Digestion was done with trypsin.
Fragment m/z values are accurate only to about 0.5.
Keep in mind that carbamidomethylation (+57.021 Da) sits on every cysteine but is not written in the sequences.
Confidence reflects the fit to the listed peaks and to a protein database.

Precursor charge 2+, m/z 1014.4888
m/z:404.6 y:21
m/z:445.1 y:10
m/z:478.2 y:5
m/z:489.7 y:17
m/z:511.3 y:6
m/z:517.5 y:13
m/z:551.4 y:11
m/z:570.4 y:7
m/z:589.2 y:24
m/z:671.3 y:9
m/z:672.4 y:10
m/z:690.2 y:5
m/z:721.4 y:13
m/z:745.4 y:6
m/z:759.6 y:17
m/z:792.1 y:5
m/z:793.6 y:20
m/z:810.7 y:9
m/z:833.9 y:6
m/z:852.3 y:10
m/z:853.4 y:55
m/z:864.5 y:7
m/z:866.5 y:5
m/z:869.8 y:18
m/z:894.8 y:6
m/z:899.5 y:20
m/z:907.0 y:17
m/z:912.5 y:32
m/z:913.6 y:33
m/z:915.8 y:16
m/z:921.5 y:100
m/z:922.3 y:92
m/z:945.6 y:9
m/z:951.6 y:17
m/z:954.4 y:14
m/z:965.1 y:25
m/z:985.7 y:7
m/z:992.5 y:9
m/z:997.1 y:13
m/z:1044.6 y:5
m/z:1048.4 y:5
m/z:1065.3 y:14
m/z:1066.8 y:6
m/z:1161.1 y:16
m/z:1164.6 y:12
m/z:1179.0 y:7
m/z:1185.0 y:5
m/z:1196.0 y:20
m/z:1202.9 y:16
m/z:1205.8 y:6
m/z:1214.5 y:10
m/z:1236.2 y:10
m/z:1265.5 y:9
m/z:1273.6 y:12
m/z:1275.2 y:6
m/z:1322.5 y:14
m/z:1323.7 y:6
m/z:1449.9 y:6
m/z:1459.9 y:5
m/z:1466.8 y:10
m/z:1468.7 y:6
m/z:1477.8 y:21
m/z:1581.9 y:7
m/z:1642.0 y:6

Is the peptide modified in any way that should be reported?
No, none to report.

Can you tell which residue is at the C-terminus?
Arginine, i.e. R.

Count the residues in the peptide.
19 residues.

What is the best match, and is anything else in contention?
VSPYDGSGSINSAEIFTQR, probability 99%

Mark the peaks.
551.4 = y4; 793.6 = y6; 864.5 = y7; 951.6 = y8; 1265.5 = y11; 1322.5 = y12; 1466.8 = y14; 1581.9 = y15; 921.5 = y17++; 965.1 = y18++; 1164.6 = b12; 1477.8 = b15; 1048.4 = y9-NH3; 912.5 = y17-H2O++; 745.4 = b8-H2O; 945.6 = b10-H2O; 1459.9 = b15-H2O

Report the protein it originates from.
Glycoside hydrolase family 16 protein (M408DRAFT_330540, A0A0C3B588), residues 100 to 118.

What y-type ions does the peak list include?
y4, y6, y7, y8, y11, y12, y14, y15, y17 and y18.